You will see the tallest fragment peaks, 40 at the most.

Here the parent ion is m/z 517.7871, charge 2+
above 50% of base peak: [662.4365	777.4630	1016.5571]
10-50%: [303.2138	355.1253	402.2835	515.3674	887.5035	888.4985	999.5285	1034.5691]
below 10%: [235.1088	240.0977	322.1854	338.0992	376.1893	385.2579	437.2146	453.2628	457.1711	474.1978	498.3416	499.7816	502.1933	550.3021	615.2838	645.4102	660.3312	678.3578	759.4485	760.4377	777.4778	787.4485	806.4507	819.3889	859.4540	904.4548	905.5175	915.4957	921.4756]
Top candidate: EQDFLVKR
Estimated probability: 0.99
Chemical formula: C46H75N13O14; Backbone bonds with an ion: 6 of 7; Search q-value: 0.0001; Order taken from the database: K7-R8
Fragment matches:
ion	m/z
b(2)-H2O	240.10
y(2)	303.21
b(3)-H2O	355.13
internal DFL	376.19
y(3)-NH3	385.26
y(3)	402.28
y(7)^2	453.26
y(4)-NH3	498.34
b(4)-H2O	502.19
y(4)	515.37
b(5)-H2O	615.28
y(5)-NH3	645.41
y(5)	662.44
y(6)-H2O	759.45
y(6)-NH3	760.44
y(6)	777.46
y(7)-H2O	887.50
y(7)-NH3	888.50
y(7)	905.52
p	1034.57

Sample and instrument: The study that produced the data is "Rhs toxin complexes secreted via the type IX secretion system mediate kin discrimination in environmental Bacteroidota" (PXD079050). The sample derives from Chryseobacterium nematophagum. The sample: material: culture supernatant (secreted proteins); genotype: wild type; time: overnight culture; extract: TCA precipitation. Proteolysis: trypsin. Tandem mass spectra were obtained on timsTOF HT.